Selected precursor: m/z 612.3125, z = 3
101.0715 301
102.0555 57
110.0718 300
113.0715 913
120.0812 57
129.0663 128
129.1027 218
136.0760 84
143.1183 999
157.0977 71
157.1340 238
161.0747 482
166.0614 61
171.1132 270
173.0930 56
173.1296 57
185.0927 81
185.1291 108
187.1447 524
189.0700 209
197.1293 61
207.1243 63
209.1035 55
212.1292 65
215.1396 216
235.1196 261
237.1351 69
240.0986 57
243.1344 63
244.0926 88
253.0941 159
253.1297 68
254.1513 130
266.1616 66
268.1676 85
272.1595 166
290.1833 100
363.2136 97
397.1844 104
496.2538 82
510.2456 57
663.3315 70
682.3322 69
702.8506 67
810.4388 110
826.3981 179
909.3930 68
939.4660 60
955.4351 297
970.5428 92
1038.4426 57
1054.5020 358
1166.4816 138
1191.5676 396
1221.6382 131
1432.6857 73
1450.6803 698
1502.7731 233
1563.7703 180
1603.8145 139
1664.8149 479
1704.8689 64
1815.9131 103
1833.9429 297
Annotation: 290.18 is y2; 663.33 is y5; 826.40 is y6; 955.44 is y7; 1054.50 is y8; 1191.57 is y9; 682.33 is y11++; 1450.68 is y12; 1563.77 is y13; 1664.81 is y14; 171.11 is b2; 272.16 is b3; 1432.69 is y12-H2O; 254.15 is b3-H2O; 143.12 is a2; 173.09 is internal TA; 187.14 is internal IT-CO; 197.13 is internal IT-H2O; 209.10 is internal AH; 215.14 is internal IT; 237.14 is internal HV; 397.18 is internal STAH; 102.06 is Imm-E; 110.07 is Imm-H; 136.08 is Imm-Y
Proposed sequence: GITISTAHVEYE[+14.0157]TETR[+14.0157] (30%); GITISTAHVEYETE[+14.0157]TR[+14.0157] (30%); GITISTAHVEYE[+14.0157]TE[+14.0157]TR (25%); another sequence or form (15%)
Same sequence; the site is what is uncertain.

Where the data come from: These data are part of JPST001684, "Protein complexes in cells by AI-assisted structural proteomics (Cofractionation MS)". This sample is of Bacillus subtilis subsp. subtilis str. 168 origin. Experimental condition: strain: 168. Digest: trypsin. Analysis was carried out on Q Exactive.